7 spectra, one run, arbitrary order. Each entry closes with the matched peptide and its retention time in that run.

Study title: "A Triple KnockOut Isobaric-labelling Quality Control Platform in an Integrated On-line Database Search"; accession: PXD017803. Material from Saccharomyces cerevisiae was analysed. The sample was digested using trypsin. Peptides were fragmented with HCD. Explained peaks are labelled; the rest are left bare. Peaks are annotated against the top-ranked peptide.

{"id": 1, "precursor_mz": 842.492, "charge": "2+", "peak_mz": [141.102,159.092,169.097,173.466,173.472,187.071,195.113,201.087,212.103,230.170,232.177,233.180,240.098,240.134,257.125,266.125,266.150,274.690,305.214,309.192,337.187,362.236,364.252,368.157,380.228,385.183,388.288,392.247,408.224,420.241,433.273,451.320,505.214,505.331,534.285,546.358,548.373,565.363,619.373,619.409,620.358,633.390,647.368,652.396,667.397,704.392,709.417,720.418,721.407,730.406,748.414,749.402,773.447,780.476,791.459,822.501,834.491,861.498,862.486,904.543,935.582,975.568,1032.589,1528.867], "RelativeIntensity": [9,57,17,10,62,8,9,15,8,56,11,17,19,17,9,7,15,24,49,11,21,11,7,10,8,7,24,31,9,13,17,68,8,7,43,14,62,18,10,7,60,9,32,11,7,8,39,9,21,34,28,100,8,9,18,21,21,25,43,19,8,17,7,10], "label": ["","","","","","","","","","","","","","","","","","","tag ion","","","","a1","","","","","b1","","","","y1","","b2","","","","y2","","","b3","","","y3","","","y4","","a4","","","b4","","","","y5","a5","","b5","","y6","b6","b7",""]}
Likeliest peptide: [+304.2054]-SLDEIIGSNK[+304.2054], probability 99%
Recorded at 23.9 min

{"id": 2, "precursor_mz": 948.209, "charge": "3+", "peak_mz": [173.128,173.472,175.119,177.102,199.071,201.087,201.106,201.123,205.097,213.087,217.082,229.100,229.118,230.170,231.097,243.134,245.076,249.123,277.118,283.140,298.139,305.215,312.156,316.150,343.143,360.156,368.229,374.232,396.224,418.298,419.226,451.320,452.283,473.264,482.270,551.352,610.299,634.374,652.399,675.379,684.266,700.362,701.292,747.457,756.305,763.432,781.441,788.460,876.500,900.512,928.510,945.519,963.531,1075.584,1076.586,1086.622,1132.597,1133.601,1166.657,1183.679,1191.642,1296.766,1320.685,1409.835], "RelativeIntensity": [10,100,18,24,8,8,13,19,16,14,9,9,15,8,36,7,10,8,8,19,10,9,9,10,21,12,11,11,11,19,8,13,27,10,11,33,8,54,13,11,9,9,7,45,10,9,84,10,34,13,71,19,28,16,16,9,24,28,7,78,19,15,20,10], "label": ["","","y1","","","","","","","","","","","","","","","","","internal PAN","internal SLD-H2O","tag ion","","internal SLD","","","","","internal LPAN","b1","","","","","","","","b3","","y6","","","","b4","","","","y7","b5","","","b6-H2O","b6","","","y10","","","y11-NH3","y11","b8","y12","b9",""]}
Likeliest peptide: [+304.2054]-LSEIESLDEILLPANLLSLNSVR, probability 99%
Recorded at 39.4 min

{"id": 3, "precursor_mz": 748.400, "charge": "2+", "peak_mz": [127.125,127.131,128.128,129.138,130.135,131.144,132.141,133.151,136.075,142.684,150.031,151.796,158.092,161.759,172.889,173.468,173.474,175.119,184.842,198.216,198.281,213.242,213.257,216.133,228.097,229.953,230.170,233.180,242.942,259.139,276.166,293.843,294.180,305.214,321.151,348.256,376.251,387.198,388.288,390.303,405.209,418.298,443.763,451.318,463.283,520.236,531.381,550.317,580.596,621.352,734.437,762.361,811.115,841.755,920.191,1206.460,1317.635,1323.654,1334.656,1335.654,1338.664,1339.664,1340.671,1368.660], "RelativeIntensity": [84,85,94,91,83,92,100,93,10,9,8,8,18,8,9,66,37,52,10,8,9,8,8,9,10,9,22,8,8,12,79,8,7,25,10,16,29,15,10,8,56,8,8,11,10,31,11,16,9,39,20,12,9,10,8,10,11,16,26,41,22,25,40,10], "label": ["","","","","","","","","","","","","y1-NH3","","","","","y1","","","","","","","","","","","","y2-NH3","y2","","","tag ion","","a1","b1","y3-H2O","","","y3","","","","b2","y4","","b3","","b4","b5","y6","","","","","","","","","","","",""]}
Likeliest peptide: [+304.2054]-ASSAILEDETR, probability 99%
Recorded at 8.1 min

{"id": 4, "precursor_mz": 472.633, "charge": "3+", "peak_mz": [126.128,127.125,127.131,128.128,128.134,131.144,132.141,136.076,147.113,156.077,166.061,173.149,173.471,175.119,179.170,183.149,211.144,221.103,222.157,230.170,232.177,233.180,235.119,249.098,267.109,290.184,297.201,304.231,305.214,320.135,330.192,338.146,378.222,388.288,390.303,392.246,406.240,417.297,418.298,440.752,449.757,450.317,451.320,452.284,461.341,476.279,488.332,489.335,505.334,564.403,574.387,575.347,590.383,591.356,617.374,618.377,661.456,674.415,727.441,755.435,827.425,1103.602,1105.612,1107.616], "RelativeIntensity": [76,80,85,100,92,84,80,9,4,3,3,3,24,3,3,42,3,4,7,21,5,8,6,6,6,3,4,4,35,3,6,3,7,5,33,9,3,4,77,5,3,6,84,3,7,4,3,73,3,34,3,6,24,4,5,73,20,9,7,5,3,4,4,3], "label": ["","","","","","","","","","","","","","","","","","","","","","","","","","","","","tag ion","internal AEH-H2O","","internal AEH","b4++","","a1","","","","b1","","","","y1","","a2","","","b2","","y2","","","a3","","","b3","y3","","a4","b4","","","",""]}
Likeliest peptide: [+304.2054]-LAEHPIK[+304.2054], probability 99%
Recorded at 6.4 min

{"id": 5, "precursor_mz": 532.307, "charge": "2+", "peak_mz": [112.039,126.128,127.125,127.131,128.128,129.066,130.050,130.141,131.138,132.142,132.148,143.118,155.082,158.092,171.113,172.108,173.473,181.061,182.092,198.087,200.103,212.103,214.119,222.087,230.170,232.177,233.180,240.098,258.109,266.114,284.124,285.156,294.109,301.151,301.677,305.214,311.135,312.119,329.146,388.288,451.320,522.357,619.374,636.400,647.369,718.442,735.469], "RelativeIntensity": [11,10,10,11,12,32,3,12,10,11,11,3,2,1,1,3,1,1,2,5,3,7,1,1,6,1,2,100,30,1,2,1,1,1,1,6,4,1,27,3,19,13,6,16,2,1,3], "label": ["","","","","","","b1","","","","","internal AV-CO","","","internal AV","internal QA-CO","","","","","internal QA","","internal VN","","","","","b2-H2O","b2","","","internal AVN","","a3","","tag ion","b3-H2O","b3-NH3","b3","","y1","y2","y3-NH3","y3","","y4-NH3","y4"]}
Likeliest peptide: [+42.0106]-SQAVNAK[+304.2054], probability 99%
Recorded at 4.5 min

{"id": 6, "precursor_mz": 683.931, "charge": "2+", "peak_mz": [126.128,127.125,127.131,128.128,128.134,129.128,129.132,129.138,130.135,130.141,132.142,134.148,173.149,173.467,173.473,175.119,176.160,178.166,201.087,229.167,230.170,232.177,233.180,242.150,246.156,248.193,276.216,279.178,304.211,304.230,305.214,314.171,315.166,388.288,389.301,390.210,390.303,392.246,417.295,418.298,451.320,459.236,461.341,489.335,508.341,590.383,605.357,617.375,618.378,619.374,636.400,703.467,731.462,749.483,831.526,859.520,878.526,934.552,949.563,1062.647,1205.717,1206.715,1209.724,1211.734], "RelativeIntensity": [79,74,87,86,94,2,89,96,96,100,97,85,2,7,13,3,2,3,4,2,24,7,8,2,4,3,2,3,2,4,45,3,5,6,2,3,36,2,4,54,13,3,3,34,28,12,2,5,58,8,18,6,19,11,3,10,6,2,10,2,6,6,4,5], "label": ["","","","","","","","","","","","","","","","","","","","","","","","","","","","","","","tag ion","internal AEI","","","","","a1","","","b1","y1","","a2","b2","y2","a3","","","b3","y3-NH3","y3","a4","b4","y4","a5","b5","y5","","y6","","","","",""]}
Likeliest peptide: [+304.2054]-IAEIQGK[+304.2054], probability 99%
Recorded at 12.3 min

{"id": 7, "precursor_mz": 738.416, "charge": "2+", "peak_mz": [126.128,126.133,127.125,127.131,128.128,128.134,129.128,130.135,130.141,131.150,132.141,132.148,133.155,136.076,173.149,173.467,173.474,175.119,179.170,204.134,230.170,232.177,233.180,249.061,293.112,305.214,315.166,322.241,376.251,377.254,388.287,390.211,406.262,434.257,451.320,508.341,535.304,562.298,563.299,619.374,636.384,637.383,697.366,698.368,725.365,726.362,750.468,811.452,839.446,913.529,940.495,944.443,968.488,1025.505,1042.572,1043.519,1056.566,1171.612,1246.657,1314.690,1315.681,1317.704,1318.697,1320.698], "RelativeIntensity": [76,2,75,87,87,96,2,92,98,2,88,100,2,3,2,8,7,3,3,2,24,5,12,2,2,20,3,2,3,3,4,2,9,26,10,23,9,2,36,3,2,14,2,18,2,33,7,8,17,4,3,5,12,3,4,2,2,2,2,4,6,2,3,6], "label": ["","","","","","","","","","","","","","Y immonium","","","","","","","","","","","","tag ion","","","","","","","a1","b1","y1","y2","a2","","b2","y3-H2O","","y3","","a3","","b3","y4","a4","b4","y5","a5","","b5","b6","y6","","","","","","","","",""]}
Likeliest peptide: [+304.2054]-EEYLEGK[+304.2054], probability 99%
Recorded at 9.7 min